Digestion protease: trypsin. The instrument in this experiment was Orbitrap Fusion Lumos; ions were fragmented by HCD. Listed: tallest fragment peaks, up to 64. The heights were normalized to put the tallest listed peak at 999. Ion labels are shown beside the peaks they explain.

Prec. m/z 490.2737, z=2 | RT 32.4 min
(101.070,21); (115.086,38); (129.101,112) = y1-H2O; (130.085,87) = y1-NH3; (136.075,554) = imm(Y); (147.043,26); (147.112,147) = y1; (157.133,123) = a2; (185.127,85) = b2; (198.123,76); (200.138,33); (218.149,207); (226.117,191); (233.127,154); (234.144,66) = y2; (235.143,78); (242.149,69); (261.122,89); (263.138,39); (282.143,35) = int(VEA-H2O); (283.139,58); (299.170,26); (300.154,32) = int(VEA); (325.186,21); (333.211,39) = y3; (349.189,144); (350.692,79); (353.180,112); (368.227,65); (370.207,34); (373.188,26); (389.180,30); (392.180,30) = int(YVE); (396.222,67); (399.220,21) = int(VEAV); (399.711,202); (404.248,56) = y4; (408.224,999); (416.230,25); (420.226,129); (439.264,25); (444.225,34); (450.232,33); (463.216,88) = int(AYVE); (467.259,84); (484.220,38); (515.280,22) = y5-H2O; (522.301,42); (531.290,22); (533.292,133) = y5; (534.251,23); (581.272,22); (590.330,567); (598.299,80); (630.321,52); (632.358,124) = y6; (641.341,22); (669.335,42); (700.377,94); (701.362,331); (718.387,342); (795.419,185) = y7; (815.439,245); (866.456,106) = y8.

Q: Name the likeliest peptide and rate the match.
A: {"LAYVEAVSK": 0.99}